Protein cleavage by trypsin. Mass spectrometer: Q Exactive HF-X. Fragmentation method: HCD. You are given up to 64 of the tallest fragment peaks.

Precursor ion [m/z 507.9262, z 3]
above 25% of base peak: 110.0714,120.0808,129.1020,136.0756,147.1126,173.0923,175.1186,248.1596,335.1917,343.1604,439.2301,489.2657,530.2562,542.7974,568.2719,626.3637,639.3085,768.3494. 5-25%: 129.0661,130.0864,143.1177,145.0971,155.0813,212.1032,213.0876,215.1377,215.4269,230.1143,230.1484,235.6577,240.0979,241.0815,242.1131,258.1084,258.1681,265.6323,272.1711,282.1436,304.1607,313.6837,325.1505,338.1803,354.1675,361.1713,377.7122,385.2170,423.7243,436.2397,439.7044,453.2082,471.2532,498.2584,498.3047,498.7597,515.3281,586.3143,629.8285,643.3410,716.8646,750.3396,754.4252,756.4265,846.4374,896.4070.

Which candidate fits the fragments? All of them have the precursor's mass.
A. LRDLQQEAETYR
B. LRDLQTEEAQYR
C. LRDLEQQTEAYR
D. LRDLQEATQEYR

A (LRDLQQEAETYR). Matching the b and y ions to the spectrum gives 13 for A, 7 for B, 5 for C and 7 for D.

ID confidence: high
Peak identities:
175.1186 → y1
338.1803 → y2
439.2301 → y3
568.2719 → y4
639.3085 → y5
768.3494 → y6
896.4070 → y7
385.2170 → b3
498.3047 → b4
626.3637 → b5
313.6837 → b5^2+
754.4252 → b6
377.7122 → b6^2+
750.3396 → y6-H2O
439.7044 → y7-H2O^2+
136.0756 → imm(Y)